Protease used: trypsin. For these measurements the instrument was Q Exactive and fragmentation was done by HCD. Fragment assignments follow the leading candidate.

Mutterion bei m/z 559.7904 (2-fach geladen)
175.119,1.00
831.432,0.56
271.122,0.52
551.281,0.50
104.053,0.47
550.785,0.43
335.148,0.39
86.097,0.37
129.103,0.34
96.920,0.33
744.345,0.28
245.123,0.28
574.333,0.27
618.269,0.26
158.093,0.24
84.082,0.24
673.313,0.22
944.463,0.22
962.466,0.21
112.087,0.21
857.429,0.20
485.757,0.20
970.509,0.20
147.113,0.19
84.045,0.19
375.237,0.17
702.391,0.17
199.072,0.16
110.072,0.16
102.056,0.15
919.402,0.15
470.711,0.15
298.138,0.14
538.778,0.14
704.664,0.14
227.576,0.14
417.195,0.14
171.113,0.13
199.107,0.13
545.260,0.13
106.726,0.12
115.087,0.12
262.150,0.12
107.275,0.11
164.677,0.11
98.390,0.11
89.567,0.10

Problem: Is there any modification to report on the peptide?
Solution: None.

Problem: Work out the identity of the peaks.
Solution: 175.119 y1+ | 262.150 y2+ | 375.237 y3+ | 574.333 y5+ | 702.391 y6+ | 831.432 y7+ | 417.195 b3+ | 545.260 b4+ | 673.313 b5+ | 744.345 b6+ | 857.429 b7+ | 944.463 b8+ | 158.093 y1-NH3+ | 245.123 y2-NH3+ | 970.509 y8-NH3+ | 485.757 y8-NH3++ | 271.122 b2-NH3+ | 550.785 parent-H2O++ | 551.281 parent-NH3++ | 84.045 immonium E-H2O | 86.097 immonium L/I | 102.056 immonium E | 104.053 immonium M | 112.087 immonium R-NH3

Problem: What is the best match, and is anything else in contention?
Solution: MREQQALSR
Est. probability: 99%

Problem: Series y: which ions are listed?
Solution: y1, y2, y3, y5, y6 and y7.

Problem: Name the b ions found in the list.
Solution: b3, b4, b5, b6, b7 and b8.

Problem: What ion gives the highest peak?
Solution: m/z 175.119 is y1+: the last residue (R), charge 1+.

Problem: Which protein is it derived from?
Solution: Procollagen galactosyltransferase 1 (COLGALT1, Q8NBJ5), residues 594 to 602.